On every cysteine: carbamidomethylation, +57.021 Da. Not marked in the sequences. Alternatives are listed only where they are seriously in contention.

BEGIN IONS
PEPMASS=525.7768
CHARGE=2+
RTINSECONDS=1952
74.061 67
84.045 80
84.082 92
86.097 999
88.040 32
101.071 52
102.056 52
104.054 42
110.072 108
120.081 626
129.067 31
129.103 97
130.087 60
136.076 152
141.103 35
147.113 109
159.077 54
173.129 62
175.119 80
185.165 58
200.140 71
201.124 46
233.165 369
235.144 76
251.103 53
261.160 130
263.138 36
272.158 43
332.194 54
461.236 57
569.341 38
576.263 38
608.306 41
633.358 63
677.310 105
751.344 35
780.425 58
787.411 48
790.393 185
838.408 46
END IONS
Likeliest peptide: FLLTDEGQK
Match probability: 99%
Chemical formula: C47H75N11O16
Calculated mass: 1049.5393 Da
Share of listed intensity explained: 72%
Bonds covered: 6 of 8
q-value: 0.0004
Observed mass: 1049.539 Da
What each peak is: 86.097 L/I immonium; 120.081 F immonium; 233.165 a(2); 790.393 y(7); 261.160 b(2); 147.113 y(1); 677.310 y(6); 129.103 y(1)-H2O; 84.082 K-NH3 immonium; 84.045 E-H2O immonium; 74.061 T immonium; 130.087 y(1)-NH3; 461.236 y(4); 332.194 y(3); 102.056 E immonium; 101.071 Q immonium; 576.263 y(5); 88.040 D immonium

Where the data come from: The digest was prepared with trypsin. Which fragmentation method? HCD.